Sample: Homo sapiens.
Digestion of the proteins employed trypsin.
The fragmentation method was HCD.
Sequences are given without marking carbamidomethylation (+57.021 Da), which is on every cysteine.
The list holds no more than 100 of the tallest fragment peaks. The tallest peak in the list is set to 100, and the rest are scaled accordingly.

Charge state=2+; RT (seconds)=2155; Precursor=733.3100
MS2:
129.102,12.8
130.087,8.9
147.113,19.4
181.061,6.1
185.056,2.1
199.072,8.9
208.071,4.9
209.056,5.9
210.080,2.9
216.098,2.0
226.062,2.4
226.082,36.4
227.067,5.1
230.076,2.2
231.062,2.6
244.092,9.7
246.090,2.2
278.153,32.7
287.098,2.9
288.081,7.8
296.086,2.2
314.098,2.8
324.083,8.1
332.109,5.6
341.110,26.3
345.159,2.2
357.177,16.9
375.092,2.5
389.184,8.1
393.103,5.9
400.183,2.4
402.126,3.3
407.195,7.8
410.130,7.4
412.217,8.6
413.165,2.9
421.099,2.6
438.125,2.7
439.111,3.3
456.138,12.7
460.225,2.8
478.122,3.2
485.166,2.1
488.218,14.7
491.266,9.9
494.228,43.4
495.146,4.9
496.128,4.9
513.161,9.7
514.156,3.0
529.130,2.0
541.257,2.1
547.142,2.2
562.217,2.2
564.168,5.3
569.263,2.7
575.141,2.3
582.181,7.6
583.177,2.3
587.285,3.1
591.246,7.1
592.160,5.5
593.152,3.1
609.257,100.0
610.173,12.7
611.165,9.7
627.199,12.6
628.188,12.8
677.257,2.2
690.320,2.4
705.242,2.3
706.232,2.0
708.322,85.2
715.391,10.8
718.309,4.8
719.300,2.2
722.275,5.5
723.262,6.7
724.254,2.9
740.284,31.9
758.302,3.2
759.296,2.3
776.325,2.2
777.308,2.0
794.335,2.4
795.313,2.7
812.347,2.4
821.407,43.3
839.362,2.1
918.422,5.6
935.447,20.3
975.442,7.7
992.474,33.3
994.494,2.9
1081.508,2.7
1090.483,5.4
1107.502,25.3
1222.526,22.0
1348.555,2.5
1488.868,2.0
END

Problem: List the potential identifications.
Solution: ENDN(deam)GNLVDSEMK, 99%

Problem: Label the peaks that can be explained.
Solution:
y1-18: 129.102
y1-17: 130.087
y1: 147.113
a2: 216.098
b2-18: 226.082
b2-17: 227.067
int. ND: 230.076
int. DN(deam): 231.062
b2: 244.092
y2: 278.153
int. N(deam)GN: 287.098
int. DN(deam)G: 288.081
int. DSE-18: 314.098
int. DSE: 332.109
b3-18: 341.110
y3-18: 389.184
int. N(deam)GNL: 400.183
int. NDN(deam)G: 402.126
y3: 407.195
b4-18: 456.138
y4: 494.228
b5-18: 513.161
y5-18: 591.246
y5: 609.257
b6-18: 627.199
b6-17: 628.188
y6-18: 690.320
y6: 708.322
b7-18: 740.284
b7: 758.302
y7: 821.407
b8-18: 839.362
y8-17: 918.422
y8: 935.447
y9-17: 975.442
y9: 992.474
y10-17: 1090.483
y10: 1107.502
y11: 1222.526